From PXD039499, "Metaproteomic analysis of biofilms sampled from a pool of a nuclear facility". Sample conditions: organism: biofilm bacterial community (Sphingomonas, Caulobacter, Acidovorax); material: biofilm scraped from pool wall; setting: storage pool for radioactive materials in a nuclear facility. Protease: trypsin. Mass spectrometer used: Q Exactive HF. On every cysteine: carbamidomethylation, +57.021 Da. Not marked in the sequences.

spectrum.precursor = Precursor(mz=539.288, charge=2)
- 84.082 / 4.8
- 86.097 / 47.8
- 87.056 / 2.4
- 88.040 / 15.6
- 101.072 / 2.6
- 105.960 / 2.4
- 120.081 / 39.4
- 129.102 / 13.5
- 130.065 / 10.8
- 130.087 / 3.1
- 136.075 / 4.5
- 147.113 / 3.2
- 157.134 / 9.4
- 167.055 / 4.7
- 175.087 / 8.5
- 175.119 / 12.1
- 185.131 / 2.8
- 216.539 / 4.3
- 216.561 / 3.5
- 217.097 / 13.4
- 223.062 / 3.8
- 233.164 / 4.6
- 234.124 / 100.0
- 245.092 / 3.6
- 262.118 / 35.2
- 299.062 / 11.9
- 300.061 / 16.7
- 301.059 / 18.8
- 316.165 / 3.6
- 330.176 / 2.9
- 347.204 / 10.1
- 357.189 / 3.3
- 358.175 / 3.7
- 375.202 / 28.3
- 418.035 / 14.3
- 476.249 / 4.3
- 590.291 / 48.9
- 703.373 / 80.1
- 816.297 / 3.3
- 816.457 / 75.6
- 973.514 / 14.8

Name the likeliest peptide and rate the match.
NFLINETAR
Certainty: high, 99%

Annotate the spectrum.
234.124 a_2+
703.373 y_6+
816.457 y_7+
590.291 y_5+
86.097 imm(L/I)
120.081 imm(F)
262.118 b_2+
375.202 b_3+
175.119 y_1+
347.204 y_3+
476.249 y_4+
358.175 b_3-NH3+
245.092 b_2-NH3+
357.189 b_3-H2O+
330.176 y_3-NH3+
87.056 a_1+

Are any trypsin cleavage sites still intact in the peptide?
There are none.

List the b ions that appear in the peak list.
b2 and b3.

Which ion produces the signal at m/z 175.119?
The peak at m/z 175.119 comes from y_1+, that is, the last residue (R), charge 1+.